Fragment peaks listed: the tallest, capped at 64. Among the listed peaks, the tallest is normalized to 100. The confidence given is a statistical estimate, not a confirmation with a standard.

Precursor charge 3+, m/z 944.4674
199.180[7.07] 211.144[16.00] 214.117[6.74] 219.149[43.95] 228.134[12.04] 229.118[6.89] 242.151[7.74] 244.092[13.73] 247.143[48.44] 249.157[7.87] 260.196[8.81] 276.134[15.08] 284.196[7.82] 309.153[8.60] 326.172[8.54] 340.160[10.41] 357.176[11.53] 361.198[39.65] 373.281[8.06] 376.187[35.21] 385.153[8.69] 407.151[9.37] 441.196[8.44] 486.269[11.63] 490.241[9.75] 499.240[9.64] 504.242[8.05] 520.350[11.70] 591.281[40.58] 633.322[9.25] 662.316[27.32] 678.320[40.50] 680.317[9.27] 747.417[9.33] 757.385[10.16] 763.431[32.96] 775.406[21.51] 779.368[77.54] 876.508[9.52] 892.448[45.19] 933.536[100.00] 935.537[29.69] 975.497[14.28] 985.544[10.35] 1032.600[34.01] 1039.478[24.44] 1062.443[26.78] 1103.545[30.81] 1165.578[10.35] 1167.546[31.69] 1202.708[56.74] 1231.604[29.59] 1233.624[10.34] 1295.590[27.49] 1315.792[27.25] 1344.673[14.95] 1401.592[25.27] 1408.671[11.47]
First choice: LGGEYLAAPLFQYLQQM(ox)ITSTEWR
Reliability: 0.90
Formula: C130H195N31O38S; Monoisotopic mass: 2830.4000 Da; Mass error: -6.9 ppm; Share of listed intensity explained: 41%; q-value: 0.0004; Protein: Importin subunit beta-3 (PSE1, P32337); Species: Saccharomyces cerevisiae; Measured neutral mass: 2830.380 Da; Order not shown by the fragments: L1-G3, Y5-L6, P9-L10, F11-Y13, W23-R24
Peak annotations: b3 228.13, int GGE 244.09, b4 357.18, y2 361.20, int PLFQ 486.27, y3 490.24, y4 591.28, b6 633.32, y5 678.32, b8-18 757.39, b8 775.41, y6 779.37, y7 892.45, b10 985.54, y8 1039.48, y9-64 1103.55, y9 1167.55, y10-64 1231.60, y10 1295.59, y11 1408.67

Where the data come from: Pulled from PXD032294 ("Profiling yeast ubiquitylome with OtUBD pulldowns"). Organism(s): Saccharomyces cerevisiae. The sample: material: whole cell lysate, affinity pulldown eluate; medium: YPD; time: mid-exponential phase. The peptides come from proteins digested with trypsin. Mass spectrometer used: Q Exactive.